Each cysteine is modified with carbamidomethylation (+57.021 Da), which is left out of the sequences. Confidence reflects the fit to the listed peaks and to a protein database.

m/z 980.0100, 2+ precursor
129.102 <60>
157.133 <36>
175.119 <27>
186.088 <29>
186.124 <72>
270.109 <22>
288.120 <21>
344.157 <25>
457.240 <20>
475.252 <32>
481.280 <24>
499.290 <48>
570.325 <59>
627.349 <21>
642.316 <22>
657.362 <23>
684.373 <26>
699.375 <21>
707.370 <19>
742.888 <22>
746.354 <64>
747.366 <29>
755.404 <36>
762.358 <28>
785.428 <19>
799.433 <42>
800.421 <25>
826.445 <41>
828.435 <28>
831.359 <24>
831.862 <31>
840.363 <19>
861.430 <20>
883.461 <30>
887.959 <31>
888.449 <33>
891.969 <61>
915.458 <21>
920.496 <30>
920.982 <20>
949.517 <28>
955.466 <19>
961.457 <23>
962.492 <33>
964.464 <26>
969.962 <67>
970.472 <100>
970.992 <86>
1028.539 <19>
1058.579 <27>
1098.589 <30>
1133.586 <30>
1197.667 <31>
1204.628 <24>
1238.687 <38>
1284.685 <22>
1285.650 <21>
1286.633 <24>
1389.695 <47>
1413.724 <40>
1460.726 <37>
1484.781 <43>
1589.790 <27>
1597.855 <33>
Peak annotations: 475.252 (y5), 762.358 (y8 +SEA), 861.430 (y9 +V), 1133.586 (y12 +GSK), 1204.628 (y13 +A), 1389.695 (y16 +GGA), 1460.726 (y17 +A), 1589.790 (y18 +E), 887.959 (y20 2+ +GK), 499.290 (b5), 570.325 (b6 +A), 627.349 (b7 +G), 684.373 (b8 +G), 755.404 (b9 +A), 826.445 (b10 +A), 883.461 (b11 +G), 1098.589 (b13 +SK), 1197.667 (b14 +V), 1284.685 (b15 +S), 1413.724 (b16 +E), 707.370 (b16 2+), 1484.781 (b17 +A), 742.888 (b17 2+), 1597.855 (b18 +L), 799.433 (b18 2+), 891.969 (b20 2+ +GQ), 920.496 (b21 2+ +G), 288.120 (y3-NH3), 344.157 (y4-H2O), 457.240 (y5-H2O), 481.280 (b5-H2O), 157.133 (a2), 970.992 (parent-H2O 2+), 186.088 (internal GQ), 186.124 (internal GK)
Candidates, best first:
#1 AIGKEAGGAAGSKVSEALGQGT, 99%
Calculated monoisotopic mass: 1958.0069 Da | Error: -0.7 ppm | Explained intensity: 57% | Bonds covered: 17 of 21 | Protein match: Dermokine (DMKN, Q6E0U4) | Residues: 54-75 | Observed mass: 1958.005 Da | Stretches of unproven order: A1-I2, G3-K4, S12-K13, G19-Q20

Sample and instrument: Sample: Homo sapiens. Fragmentation: HCD.